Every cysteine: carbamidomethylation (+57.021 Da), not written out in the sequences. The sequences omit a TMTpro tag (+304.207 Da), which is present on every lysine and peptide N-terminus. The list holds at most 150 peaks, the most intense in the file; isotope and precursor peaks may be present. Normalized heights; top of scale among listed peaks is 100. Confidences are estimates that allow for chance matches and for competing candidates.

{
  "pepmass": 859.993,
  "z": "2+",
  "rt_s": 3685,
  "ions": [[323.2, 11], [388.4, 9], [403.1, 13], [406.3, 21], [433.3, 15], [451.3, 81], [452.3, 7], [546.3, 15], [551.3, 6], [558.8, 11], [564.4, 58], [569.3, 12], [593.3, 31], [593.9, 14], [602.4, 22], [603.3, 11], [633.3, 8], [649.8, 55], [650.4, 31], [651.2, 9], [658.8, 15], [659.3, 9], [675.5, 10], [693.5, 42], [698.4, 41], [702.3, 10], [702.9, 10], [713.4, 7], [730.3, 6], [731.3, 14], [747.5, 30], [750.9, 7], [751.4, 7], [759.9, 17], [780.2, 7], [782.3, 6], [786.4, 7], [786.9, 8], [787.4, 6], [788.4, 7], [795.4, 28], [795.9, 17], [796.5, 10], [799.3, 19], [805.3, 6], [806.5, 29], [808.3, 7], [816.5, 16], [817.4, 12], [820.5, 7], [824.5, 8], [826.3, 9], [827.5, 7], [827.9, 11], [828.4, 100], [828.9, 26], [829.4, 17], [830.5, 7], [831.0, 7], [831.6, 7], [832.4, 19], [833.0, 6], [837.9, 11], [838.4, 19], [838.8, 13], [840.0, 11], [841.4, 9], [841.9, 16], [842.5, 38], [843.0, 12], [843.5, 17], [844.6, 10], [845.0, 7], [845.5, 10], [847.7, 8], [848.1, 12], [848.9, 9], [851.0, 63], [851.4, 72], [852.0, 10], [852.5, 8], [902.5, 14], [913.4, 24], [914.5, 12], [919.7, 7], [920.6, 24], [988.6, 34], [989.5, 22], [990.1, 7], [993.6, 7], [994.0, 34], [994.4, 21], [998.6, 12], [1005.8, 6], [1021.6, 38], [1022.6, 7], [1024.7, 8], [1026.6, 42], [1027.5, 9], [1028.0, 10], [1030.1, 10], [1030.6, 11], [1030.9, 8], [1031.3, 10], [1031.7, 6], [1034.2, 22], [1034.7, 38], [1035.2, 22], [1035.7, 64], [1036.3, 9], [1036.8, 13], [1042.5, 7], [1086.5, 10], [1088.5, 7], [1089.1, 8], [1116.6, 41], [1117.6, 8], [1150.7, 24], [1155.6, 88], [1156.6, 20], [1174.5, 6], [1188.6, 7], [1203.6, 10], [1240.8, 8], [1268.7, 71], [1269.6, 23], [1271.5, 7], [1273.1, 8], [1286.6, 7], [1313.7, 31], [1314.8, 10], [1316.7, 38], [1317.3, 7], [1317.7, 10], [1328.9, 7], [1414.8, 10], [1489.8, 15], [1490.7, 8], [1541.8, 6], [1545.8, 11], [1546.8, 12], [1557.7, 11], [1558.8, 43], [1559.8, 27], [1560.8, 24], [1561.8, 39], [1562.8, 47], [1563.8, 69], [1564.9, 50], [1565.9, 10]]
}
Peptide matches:
1. TYETNLEIK [99%]
Modified residues: only the fixed ones
Elemental formula: C65[13C]14H129N13[15N]4O24
Matched intensity: 30%
Cleavages seen: 8 of 8
Species: Homo sapiens
Neutral mass: 1717.971 Da
Assignments:
| m/z | ion |
|---|---|
| 1155.6 | b7 |
| 451.3 | y1 |
| 1268.7 | b8 |
| 851.0 | precursor-H2O²⁺ |
| 564.4 | y2 |
| 693.5 | y3 |
| 1026.6 | b6 |
| 698.4 | b3 |
| 1021.6 | y6 |
| 1313.7 | y8 |
| 806.5 | y4 |
| 913.4 | b5 |
| 920.6 | y5 |
| 1150.7 | y7 |
| 1269.6 | b8 iso1 |
| 406.3 | b1 |
| 1156.6 | b7 iso1 |
| 799.3 | b4 |
| 433.3 | y1-H2O |
| 902.5 | y5-H2O |
| 569.3 | b2 |
| 914.5 | b5 iso1 |
| 1314.8 | y8 iso1 |
| 675.5 | y3-H2O |
| 1027.5 | b6 iso1 |
| 1240.8 | a8 |
| 452.3 | y1 iso1 |
| 1022.6 | y6 iso1 |
| 551.3 | b2-H2O |

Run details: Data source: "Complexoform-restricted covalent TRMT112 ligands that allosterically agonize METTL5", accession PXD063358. The sample was sourced from Homo sapiens. Conditions of this sample: strain: Ramos; material: cells; extract: streptavidin enrichment of probe-labelled proteins (protein-directed ABPP); method: TMT multiplex, MS3, Orbitrap; multiplexed conditions: DMSO or competitors FWG-1A, FWG-1B, FWG-2A, FWG-2B (50 µM, 3 h) followed by alkyne probes FWG-3A, FWG-3B, FWG-4A, FWG-4B (10 µM, 1 h); fraction: 06. Protein digestion was performed with trypsin. The experiment used CID for fragmentation. Fragment masses are of low resolution, good to about 0.5 m/z.